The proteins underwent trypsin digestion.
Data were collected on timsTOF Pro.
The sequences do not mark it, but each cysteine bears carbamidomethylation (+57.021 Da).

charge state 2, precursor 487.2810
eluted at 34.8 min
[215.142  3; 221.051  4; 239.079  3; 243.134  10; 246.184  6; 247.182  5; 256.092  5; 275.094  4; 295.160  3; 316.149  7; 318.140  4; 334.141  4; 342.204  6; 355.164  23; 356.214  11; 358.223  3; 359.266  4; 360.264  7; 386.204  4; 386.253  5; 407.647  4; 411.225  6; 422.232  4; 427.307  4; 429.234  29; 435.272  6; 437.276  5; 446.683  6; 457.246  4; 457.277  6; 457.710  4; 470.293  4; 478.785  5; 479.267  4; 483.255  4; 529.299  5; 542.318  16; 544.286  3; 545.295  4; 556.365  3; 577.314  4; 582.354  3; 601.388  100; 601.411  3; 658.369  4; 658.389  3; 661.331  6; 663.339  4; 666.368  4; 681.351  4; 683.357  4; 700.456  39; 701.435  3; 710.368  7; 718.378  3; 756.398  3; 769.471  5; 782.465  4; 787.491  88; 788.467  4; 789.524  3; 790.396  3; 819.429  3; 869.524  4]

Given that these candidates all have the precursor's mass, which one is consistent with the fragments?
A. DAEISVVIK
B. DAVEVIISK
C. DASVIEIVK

Option C, DASVIEIVK.

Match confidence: 99%
Peak labels: 246.184 = y2, 359.266 = y3, 601.388 = y5, 700.456 = y6, 787.491 = y7, 470.293 = y4-H2O, 769.471 = y7-H2O, 256.092 = b3-H2O, 355.164 = b4-H2O, 710.368 = b7-H2O, 243.134 = internal IE, 342.204 = internal VIE, 429.234 = internal SVIE